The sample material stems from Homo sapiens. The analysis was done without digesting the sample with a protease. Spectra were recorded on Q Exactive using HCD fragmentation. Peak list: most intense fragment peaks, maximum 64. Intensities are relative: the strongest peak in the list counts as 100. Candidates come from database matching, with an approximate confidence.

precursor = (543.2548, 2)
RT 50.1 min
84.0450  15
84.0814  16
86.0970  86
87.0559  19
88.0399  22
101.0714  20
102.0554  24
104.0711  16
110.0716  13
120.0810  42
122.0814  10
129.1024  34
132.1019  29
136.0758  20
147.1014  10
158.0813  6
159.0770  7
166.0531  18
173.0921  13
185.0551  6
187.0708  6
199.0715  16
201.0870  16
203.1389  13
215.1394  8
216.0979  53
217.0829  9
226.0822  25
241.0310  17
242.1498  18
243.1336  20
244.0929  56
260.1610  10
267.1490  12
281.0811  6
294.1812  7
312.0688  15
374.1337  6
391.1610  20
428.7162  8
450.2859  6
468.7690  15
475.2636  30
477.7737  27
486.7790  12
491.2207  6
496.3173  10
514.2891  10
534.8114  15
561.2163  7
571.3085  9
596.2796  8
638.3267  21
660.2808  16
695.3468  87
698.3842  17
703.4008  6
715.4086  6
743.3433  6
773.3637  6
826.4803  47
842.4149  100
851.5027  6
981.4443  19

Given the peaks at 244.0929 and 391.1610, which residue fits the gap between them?
The separation is 147.0681, consistent with phenylalanine (F) at residue mass 147.0684.

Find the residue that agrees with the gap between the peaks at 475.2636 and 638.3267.
The distance between the peaks is 163.0631, which fits the residue mass of tyrosine (Y), 163.0633.

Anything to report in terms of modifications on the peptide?
No, none.

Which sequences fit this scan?
NEFGYSNRV, probability 0.99

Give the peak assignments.
y4 at 475.2636, y5 at 638.3267, y6 at 695.3468, y7 at 842.4149, b2 at 244.0929, b3 at 391.1610, b2-H2O at 226.0822, b3-NH3 at 374.1337, a1 at 87.0559, a2 at 216.0979, imm E-H2O at 84.0450, imm E at 102.0554, imm F at 120.0810, imm Y at 136.0758

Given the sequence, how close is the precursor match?
Using the theoretical m/z of 543.2542, one obtains an error of +1.2 ppm.